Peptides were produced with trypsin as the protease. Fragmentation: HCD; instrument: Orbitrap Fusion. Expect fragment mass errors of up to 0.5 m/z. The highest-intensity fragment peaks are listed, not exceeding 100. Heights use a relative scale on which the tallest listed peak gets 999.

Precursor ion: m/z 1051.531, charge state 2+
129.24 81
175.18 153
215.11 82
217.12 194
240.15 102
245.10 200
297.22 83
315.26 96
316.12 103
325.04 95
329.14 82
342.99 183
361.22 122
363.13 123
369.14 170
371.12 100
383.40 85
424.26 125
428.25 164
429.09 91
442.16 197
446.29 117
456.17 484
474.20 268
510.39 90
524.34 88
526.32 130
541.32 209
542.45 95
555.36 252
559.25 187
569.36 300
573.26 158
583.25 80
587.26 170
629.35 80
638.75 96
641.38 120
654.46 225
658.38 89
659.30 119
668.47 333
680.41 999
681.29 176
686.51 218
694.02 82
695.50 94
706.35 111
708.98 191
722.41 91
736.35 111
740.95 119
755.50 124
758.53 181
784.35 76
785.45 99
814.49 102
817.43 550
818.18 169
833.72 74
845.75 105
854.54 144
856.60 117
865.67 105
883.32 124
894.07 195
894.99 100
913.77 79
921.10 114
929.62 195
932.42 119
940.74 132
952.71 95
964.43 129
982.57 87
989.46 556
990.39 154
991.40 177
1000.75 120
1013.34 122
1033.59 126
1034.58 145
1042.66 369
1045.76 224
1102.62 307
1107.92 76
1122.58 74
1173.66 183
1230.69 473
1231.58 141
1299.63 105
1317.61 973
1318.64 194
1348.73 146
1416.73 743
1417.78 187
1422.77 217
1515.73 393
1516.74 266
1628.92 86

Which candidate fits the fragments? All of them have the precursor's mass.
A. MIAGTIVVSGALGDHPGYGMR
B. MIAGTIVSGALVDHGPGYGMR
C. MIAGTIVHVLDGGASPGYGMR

The answer is A. The b and y ion matches total 31 for A, 22 for B and 24 for C.

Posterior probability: 0.99
Identified fragments: [(175.18, "y1"), (363.13, "y3"), (526.32, "y4"), (583.25, "y5"), (680.41, "y6"), (817.43, "y7"), (932.42, "y8"), (989.46, "y9"), (1102.62, "y10"), (1173.66, "y11"), (1230.69, "y12"), (1317.61, "y13"), (659.30, "y13++"), (1416.73, "y14"), (708.98, "y14++"), (1515.73, "y15"), (758.53, "y15++"), (1628.92, "y16"), (865.67, "y17++"), (894.07, "y18++"), (245.10, "b2"), (316.12, "b3"), (474.20, "b5"), (587.26, "b6"), (686.51, "b7"), (785.45, "b8"), (1000.75, "b11"), (1422.77, "b15"), (1299.63, "y13-H2O"), (456.17, "b5-H2O"), (569.36, "b6-H2O"), (668.47, "b7-H2O"), (854.54, "b9-H2O"), (982.57, "b11-H2O"), (217.12, "a2"), (446.29, "a5"), (559.25, "a6"), (658.38, "a7"), (929.62, "b10 or y19++"), (1042.66, "p-H2O++"), (681.29, "y6 M+1"), (990.39, "y9 M+1"), (1231.58, "y12 M+1"), (1318.64, "y13 M+1"), (1417.78, "y14 M+1"), (1516.74, "y15 M+1")]